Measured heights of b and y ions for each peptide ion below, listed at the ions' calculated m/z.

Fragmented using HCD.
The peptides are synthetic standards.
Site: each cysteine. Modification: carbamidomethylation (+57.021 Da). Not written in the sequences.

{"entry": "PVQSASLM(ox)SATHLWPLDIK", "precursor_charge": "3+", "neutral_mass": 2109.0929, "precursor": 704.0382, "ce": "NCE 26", "mz": [957.493, 893.464, 197.128, 260.197, 325.187, 925.959, 585.361, 814.429, 147.113, 683.372, 771.440, 849.948, 670.337, 763.377, 1007.027, 613.795, 770.913], "height": [100, 69, 62, 62, 38, 38, 31, 31, 23, 23, 23, 23, 15, 15, 15, 8, 8], "label": ["y17²⁺", "y16²⁺", "b2", "y2", "b3", "b17²⁺", "y5", "y14²⁺", "y1", "b7", "y6", "y15²⁺", "b13²⁺", "b14²⁺", "y18²⁺", "b12²⁺", "y13²⁺"]}

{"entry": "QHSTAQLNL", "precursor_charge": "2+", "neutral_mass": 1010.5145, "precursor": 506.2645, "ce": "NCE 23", "mz": [653.300, 766.384, 246.145, 440.717, 383.696, 327.154, 880.427, 525.242, 359.229, 132.102, 266.125, 454.204, 353.157, 487.287, 263.124], "height": [100, 89, 67, 37, 31, 25, 25, 23, 17, 14, 4, 4, 3, 3, 1], "label": ["b6", "b7", "y2", "b8²⁺", "b7²⁺", "b6²⁺", "b8", "b5", "y3", "y1", "b2", "b4", "b3", "y4", "b5²⁺"]}

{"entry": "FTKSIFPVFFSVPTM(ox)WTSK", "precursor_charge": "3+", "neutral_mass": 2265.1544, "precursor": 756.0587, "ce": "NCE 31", "mz": [866.408, 433.707, 920.524, 724.403, 1067.592, 1052.508, 411.231, 521.272, 965.476, 460.766, 577.334, 769.355, 534.300, 1199.577, 966.492, 234.145, 249.123, 483.242, 668.307, 335.193, 821.456, 1346.645, 147.113], "height": [100, 33, 27, 19, 13, 12, 11, 7, 7, 6, 6, 6, 5, 5, 4, 3, 3, 3, 3, 2, 2, 2, 1], "label": ["y7", "y7²⁺", "b8", "b6", "b9", "y9", "b7²⁺", "y4", "y8", "b8²⁺", "b5", "y6", "b9²⁺", "y10", "b16²⁺", "y2", "b2", "y8²⁺", "y5", "y3", "b7", "y11", "y1"]}

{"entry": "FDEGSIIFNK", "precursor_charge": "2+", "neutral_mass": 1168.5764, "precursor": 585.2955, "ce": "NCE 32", "mz": [408.224, 263.103, 778.446, 907.488, 1022.515, 261.156, 521.308, 634.392, 147.113, 721.424, 392.145, 449.167, 649.283, 536.199, 762.367], "height": [100, 97, 72, 72, 63, 61, 59, 25, 23, 21, 9, 5, 5, 4, 3], "label": ["y3", "b2", "y7", "y8", "y9", "y2", "y4", "y5", "y1", "y6", "b3", "b4", "b6", "b5", "b7"]}

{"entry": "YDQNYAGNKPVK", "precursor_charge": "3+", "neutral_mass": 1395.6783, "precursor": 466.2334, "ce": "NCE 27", "mz": [617.315, 559.801, 642.393, 713.430, 279.098, 343.234, 495.772, 521.199, 147.113, 438.751, 876.494, 321.700, 357.219, 684.262, 990.537, 407.156, 471.329, 585.372, 246.181], "height": [100, 39, 37, 28, 23, 22, 20, 17, 13, 10, 9, 8, 8, 8, 7, 4, 4, 4, 2], "label": ["y11²⁺", "y10²⁺", "y6", "y7", "b2", "y3", "y9²⁺", "b4", "y1", "y8²⁺", "y8", "y6²⁺", "y7²⁺", "b5", "y9", "b3", "y4", "y5", "y2"]}

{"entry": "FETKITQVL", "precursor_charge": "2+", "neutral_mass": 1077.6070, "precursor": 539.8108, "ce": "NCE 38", "mz": [277.118, 132.102, 619.345, 231.170, 848.451, 378.166, 720.393, 506.261, 802.503, 360.700, 460.277, 947.520], "height": [100, 95, 52, 44, 33, 32, 31, 21, 10, 5, 4, 3], "label": ["b2", "y1", "b5", "y2", "b7", "b3", "b6", "b4", "y7", "b6²⁺", "y4", "b8"]}

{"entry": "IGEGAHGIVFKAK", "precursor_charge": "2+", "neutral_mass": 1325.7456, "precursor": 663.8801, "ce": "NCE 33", "mz": [218.150, 607.338, 762.487, 834.447, 899.546, 450.277, 147.113, 565.273, 590.827, 735.378, 981.515, 514.306, 622.294, 493.313, 578.827, 346.245, 592.382, 1109.610, 171.113, 1027.605, 1180.647, 300.155, 705.466, 1213.669, 428.214, 485.795, 555.309, 357.177, 1156.647], "height": [100, 98, 73, 57, 53, 52, 51, 49, 49, 48, 44, 43, 34, 31, 27, 25, 25, 23, 21, 15, 9, 8, 8, 8, 7, 6, 6, 4, 4], "label": ["y2", "y12²⁺", "y7", "b9", "y8", "y8²⁺", "y1", "b6", "b12²⁺", "b8", "b10", "y10²⁺", "b7", "y4", "y11²⁺", "y3", "y5", "b11", "b2", "y10", "b12", "b3", "y6", "y12", "b5", "y9²⁺", "b11²⁺", "b4", "y11"]}

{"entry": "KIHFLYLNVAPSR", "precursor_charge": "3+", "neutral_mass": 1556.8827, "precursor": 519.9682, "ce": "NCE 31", "mz": [359.204, 430.241, 643.352, 529.309, 515.298, 802.461, 458.276, 401.734, 1029.588, 180.106, 639.398, 175.119, 756.436, 915.545, 564.832, 379.245, 526.314, 215.624, 320.202, 262.151, 919.500, 658.859, 1128.656, 242.186, 600.350], "height": [100, 100, 58, 42, 30, 21, 19, 18, 17, 13, 13, 12, 10, 10, 9, 7, 6, 5, 5, 4, 3, 2, 2, 1, 1], "label": ["y3", "y4", "y6", "y5", "b8²⁺", "b6", "b7²⁺", "b6²⁺", "b8", "y3²⁺", "b5", "y1", "y7", "b7", "b9²⁺", "b3", "b4", "y4²⁺", "b5²⁺", "y2", "y8", "y11²⁺", "b9", "b2", "b10²⁺"]}

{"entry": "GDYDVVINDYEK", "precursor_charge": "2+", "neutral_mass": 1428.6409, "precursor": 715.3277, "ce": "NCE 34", "mz": [880.441, 781.373, 668.289, 451.146, 439.219, 554.246, 550.214, 979.509, 276.155, 336.119, 147.113, 1094.536, 173.056, 649.283], "height": [100, 84, 66, 57, 49, 35, 28, 27, 23, 23, 21, 21, 20, 3], "label": ["y7", "y6", "y5", "b4", "y3", "y4", "b5", "y8", "y2", "b3", "y1", "y9", "b2", "b6"]}

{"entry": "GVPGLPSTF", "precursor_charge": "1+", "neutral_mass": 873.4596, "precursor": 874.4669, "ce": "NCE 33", "mz": [451.219, 718.377, 267.134, 424.255, 311.171, 354.166, 564.303, 157.097, 166.086, 817.445], "height": [100, 62, 25, 17, 10, 8, 7, 3, 2, 2], "label": ["y4", "y7", "y2", "b5", "b4", "y3", "y5", "b2", "y1", "y8"]}

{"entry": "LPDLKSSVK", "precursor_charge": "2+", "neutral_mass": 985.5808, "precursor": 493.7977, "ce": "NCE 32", "mz": [437.256, 776.451, 873.504, 661.424, 147.113, 326.171, 420.245, 548.340, 388.729, 211.144, 331.216, 333.213, 439.255, 840.483], "height": [100, 21, 17, 13, 9, 7, 7, 6, 5, 4, 3, 1, 1, 1], "label": ["y8²⁺", "y7", "y8", "y6", "y1", "b3", "y4", "y5", "y7²⁺", "b2", "y6²⁺", "y3", "b4", "b8"]}

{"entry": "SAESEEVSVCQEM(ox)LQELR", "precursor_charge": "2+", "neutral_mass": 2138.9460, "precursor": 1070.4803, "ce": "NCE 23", "mz": [1222.555, 1408.656, 732.305, 633.236, 417.246, 175.119, 545.304, 1321.624, 819.337, 918.405, 934.466, 288.203, 658.388, 805.424, 926.924, 1507.724, 504.194], "height": [100, 71, 62, 33, 29, 24, 24, 24, 19, 19, 19, 14, 14, 14, 14, 10, 5], "label": ["y9", "y11", "b7", "b6", "y3", "y1", "y4", "y10", "b8", "b9", "y7", "y2", "y5", "y6", "y15²⁺", "y12", "b5"]}

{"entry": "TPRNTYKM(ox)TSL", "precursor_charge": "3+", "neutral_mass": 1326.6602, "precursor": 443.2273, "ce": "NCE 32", "mz": [132.102, 733.363, 570.299, 861.458, 469.252, 219.134, 555.274, 595.312, 613.814, 504.750, 598.790, 285.653, 431.233, 235.130, 355.209, 758.375, 199.108, 367.185, 320.182, 467.217], "height": [100, 69, 54, 47, 39, 29, 27, 25, 23, 22, 15, 14, 9, 8, 6, 6, 4, 4, 3, 3], "label": ["y1", "b6", "b5", "b7", "b4", "y2", "b9²⁺", "y5", "y10²⁺", "b8²⁺", "b10²⁺", "b5²⁺", "b7²⁺", "b4²⁺", "b3", "y6", "b2", "b6²⁺", "y3", "y4"]}